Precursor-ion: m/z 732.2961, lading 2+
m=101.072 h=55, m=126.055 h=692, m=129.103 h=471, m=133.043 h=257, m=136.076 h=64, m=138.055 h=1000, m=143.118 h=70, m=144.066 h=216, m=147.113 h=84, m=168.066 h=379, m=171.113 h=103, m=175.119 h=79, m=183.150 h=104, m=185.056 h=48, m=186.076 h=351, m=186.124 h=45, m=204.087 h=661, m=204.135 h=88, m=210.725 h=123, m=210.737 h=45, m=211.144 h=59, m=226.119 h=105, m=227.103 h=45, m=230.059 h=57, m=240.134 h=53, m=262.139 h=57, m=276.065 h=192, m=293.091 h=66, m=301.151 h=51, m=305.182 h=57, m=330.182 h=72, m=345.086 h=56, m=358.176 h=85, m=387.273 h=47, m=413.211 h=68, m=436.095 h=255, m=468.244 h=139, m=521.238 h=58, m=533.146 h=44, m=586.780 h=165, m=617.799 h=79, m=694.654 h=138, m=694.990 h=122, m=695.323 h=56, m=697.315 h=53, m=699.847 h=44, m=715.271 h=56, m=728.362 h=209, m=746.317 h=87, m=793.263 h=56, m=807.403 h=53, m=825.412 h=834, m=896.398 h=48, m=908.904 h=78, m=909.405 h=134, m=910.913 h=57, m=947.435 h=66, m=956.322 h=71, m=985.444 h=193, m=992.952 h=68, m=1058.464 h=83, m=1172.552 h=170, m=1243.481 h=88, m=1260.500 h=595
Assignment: C[+57.0215]DC[+57.0215]PPYYT[+203.0794]GK
Probability correct: 90%
Alternatives: none in contention
Precursor mass error: +2.2 ppm
Intensity explained: 65%
Protein: Neurogenic locus Notch protein-like (LOC116301281, A0A6P8II06)
Residues: 184-193
Measured neutral mass: 1462.578 Da
Order not fixed by the main ion series: C1-D2, P5-Y6
Explained peaks:
m=101.072 h=55 (none), m=126.055 h=692 (none), m=129.103 h=471 (y1-H2O), m=133.043 h=257 (a1), m=136.076 h=64 (Y immonium), m=138.055 h=1000 (oxonium HexNAc fragment), m=143.118 h=70 (none), m=144.066 h=216 (oxonium HexNAc fragment), m=147.113 h=84 (y1), m=168.066 h=379 (oxonium HexNAc-2H2O), m=171.113 h=103 (none), m=175.119 h=79 (none), m=183.150 h=104 (none), m=185.056 h=48 (none), m=186.076 h=351 (oxonium HexNAc-H2O), m=186.124 h=45 (y2-H2O), m=204.087 h=661 (oxonium HexNAc), m=204.135 h=88 (y2), m=210.725 h=123 (none), m=210.737 h=45 (none), m=211.144 h=59 (none), m=226.119 h=105 (none), m=227.103 h=45 (none), m=230.059 h=57 (none), m=240.134 h=53 (none), m=262.139 h=57 (none), m=276.065 h=192 (b2), m=293.091 h=66 (none), m=301.151 h=51 (none), m=305.182 h=57 (y3), m=330.182 h=72 (none), m=345.086 h=56 (none), m=358.176 h=85 (internal PPY), m=387.273 h=47 (none), m=413.211 h=68 (y7²⁺), m=436.095 h=255 (b3), m=468.244 h=139 (y4), m=521.238 h=58 (internal PPYY), m=533.146 h=44 (b4), m=586.780 h=165 (none), m=617.799 h=79 (none), m=694.654 h=138 (none), m=694.990 h=122 (none), m=695.323 h=56 (none), m=697.315 h=53 (none), m=699.847 h=44 (none), m=715.271 h=56 (none), m=728.362 h=209 (y6), m=746.317 h=87 (none), m=793.263 h=56 (b6), m=807.403 h=53 (y7-H2O), m=825.412 h=834 (y7), m=896.398 h=48 (none), m=908.904 h=78 (none), m=909.405 h=134 (none), m=910.913 h=57 (none), m=947.435 h=66 (none), m=956.322 h=71 (b7), m=985.444 h=193 (y8), m=992.952 h=68 (none), m=1058.464 h=83 (none), m=1172.552 h=170 (none), m=1243.481 h=88 (none), m=1260.500 h=595 (Y0)

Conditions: Sample: Actinia fragacea. The sample: extract: SDT buffer protein extract, trypsin digest. Digestion: trypsin. The measurements used Q Exactive HF as the mass spectrometer and HCD for fragmentation.